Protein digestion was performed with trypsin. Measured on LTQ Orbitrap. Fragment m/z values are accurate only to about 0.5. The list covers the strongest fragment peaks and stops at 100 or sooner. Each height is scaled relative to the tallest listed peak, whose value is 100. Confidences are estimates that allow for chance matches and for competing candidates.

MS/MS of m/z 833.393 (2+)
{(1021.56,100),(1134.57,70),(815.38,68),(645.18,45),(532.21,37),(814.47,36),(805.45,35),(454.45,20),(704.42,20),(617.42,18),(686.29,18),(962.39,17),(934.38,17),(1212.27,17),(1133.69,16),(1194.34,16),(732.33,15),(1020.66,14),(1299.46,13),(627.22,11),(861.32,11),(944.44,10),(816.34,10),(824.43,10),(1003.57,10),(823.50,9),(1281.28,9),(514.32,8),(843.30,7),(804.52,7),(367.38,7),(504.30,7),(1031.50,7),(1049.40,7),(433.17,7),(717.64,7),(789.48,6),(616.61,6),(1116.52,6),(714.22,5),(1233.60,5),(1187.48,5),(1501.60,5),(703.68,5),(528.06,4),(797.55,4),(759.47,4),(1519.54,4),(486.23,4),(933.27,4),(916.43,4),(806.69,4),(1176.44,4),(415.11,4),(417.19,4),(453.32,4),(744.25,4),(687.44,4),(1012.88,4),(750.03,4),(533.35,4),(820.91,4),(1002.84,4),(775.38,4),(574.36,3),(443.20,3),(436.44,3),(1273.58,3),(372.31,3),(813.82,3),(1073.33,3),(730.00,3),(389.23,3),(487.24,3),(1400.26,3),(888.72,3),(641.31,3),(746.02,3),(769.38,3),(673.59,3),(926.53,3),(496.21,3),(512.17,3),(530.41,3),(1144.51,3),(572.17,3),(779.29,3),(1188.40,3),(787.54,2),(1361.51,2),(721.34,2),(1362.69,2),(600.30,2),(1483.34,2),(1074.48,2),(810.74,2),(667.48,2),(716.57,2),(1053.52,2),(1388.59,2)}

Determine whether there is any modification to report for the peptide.
Yes. The peptide carries the following: a heavy SILAC label on K15.

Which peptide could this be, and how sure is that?
DSDDVISETSYSTLK[+6.0201]
Est. probability: 0.99
Also possible: none found

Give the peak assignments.
367.38 y(3) | 415.11 b(4)-H2O | 433.17 b(4) | 454.45 y(4) | 532.21 b(5) | 533.35 b(5) M+1 | 600.30 y(5)-NH3 | 617.42 y(5) or y(11)^2 | 627.22 b(6)-H2O | 645.18 b(6) | 686.29 y(6)-H2O | 704.42 y(6) | 714.22 b(7)-H2O | 732.33 b(7) | 805.45 y(7) | 824.43 p-H2O^2 | 843.30 b(8)-H2O | 861.32 b(8) | 916.43 y(8)-H2O | 934.38 y(8) or a(9) | 944.44 b(9)-H2O | 962.39 b(9) | 1003.57 y(9)-H2O | 1021.56 y(9) | 1031.50 b(10)-H2O | 1049.40 b(10) | 1116.52 y(10)-H2O | 1134.57 y(10) | 1194.34 b(11)-H2O | 1233.60 y(11) | 1299.46 b(12)